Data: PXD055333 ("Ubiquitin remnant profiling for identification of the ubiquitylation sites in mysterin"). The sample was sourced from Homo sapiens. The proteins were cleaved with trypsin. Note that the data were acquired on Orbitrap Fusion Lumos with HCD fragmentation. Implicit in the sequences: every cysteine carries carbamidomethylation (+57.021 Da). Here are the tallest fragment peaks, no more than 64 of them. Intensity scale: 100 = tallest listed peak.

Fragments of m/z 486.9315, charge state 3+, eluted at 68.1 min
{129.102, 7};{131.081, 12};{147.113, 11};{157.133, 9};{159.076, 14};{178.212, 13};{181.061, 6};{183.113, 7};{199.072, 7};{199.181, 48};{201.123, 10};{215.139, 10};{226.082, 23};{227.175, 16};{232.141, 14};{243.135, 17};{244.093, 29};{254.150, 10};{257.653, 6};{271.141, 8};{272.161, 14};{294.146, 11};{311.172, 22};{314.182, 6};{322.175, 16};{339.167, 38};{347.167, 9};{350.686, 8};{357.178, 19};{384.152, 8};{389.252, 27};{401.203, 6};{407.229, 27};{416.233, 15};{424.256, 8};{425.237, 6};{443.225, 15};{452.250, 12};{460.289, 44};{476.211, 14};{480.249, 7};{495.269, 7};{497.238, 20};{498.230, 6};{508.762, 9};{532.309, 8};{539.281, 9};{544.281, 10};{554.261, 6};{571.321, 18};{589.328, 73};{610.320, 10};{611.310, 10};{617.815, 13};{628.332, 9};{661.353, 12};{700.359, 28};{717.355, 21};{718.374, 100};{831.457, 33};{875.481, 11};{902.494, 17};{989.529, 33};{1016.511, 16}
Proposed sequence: ENLISALEEAK(gg)K
Confidence: 98%
Next best: none
Theoretical neutral mass: 1457.7726 Da; Precursor error: +0.1 ppm; Intensity explained: 73%; Cleavages seen: 10 of 11; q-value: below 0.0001; From protein: Trifunctional purine biosynthetic protein adenosine-3 (GART, P22102)
Labelled peaks:
147.11: y1
389.25: y2
460.29: y3
589.33: y4
718.37: y5
831.46: y6
416.23: y6++
902.49: y7
989.53: y8
495.27: y8++
244.09: b2
357.18: b3
628.33: b6
129.10: y1-H2O
571.32: y4-H2O
700.36: y5-H2O
350.69: y5-H2O++
407.23: y6-H2O++
226.08: b2-H2O
339.17: b3-H2O
452.25: b4-H2O
539.28: b5-H2O
610.32: b6-H2O
611.31: b6-NH3
131.08: SA-CO internal
159.08: SA internal
183.11: IS-H2O internal
199.18: LI-CO internal
201.12: IS internal
215.14: LE-CO internal
227.18: LI internal
243.14: LE internal
254.15: ISA-H2O internal
272.16: ISA internal
314.18: AK(gg) internal
401.20: SALE internal
443.23: EAK(gg) internal